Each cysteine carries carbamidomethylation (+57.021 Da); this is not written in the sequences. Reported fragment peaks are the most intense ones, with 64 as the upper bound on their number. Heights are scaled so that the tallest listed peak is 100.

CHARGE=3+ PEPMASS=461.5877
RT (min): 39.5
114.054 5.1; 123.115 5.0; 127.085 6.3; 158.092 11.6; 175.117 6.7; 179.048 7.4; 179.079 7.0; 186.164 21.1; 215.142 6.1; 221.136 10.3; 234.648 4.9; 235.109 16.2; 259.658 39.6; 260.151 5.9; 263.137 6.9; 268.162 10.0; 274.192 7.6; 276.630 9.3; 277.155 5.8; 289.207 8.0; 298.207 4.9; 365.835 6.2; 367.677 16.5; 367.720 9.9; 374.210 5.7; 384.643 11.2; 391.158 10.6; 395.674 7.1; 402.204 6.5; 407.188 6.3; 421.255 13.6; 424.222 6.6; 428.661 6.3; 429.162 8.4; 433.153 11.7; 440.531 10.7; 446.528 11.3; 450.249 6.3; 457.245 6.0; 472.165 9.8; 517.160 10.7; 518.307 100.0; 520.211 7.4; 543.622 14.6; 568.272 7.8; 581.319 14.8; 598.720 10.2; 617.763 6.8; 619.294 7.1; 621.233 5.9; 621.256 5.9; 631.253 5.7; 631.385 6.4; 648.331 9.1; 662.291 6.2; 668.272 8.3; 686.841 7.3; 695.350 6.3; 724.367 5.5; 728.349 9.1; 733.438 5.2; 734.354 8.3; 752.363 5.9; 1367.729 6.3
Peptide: LTAYAMTIPFVR
Certainty: 0.99
Could also be: none
Modified residues: none
Formula: C65H103N15O16S
Theoretical neutral mass: 1381.7428 Da
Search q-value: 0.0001
Protein: Trifunctional enzyme subunit alpha, mitochondrial (HADHA, P40939)
Position in protein: 268-279
Precursor neutral mass: 1381.741 Da
Residues the ladder does not order: L1-T2, A3-T7
Annotation:
| m/z | ion |
|---|---|
| 158.09 | y1-NH3 |
| 175.12 | y1 |
| 215.14 | b2 |
| 259.66 | y4(2+) |
| 268.16 | b3-H2O |
| 274.19 | y2 |
| 421.26 | y3 |
| 518.31 | y4 |
| 631.39 | y5 |
| 724.37 | a7 |
| 734.35 | b7-H2O |
| 752.36 | b7 |

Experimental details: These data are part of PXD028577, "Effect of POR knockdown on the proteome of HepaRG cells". Sample: Homo sapiens. Conditions of this sample: strain: HepaRG; material: differentiated HepaRG cells. The protease here was trypsin. The experiment used 6550 iFunnel Q-TOF LC/MS as its mass spectrometer.